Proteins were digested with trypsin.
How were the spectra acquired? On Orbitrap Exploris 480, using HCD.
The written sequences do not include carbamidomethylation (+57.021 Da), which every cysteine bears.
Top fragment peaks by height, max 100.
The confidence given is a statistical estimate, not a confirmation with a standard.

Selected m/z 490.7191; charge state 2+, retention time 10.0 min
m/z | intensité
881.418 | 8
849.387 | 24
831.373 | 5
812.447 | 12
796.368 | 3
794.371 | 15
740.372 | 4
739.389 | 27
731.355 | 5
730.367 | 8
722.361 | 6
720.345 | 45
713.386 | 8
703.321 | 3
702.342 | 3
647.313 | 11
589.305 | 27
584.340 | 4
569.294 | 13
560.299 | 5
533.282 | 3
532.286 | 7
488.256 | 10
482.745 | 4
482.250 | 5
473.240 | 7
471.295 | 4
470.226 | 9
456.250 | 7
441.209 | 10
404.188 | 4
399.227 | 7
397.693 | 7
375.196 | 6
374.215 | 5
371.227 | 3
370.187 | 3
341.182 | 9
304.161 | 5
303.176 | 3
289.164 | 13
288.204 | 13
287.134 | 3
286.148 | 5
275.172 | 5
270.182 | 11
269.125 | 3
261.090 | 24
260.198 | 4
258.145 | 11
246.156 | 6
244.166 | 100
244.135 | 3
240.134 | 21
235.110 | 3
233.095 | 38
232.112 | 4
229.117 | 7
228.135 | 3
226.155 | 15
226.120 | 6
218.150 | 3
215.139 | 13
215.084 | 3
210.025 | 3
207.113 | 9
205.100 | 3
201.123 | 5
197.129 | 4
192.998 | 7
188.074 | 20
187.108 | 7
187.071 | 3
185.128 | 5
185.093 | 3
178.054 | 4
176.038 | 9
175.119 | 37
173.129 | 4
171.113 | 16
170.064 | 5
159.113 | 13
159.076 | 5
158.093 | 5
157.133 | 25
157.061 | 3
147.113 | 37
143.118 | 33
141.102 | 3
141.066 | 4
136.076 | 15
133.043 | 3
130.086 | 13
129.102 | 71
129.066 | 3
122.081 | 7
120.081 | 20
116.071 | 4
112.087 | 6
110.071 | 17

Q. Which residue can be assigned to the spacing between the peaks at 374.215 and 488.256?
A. With a residue mass of 114.043, asparagine (N) matches the gap of 114.041.

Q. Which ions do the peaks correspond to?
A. 175.119 y1, 303.176 y2, 374.215 y3, 488.256 y4, 589.305 y5, 720.345 y6, 849.387 y7, 261.090 b2, 158.093 y1-17, 286.148 y2-17, 703.321 y6-17, 831.373 y7-18, 233.095 a2, 269.125 internal TNA-18, 287.134 internal TNA, 112.087 imm. R-17

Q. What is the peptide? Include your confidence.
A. MEMTNAQR, 0.99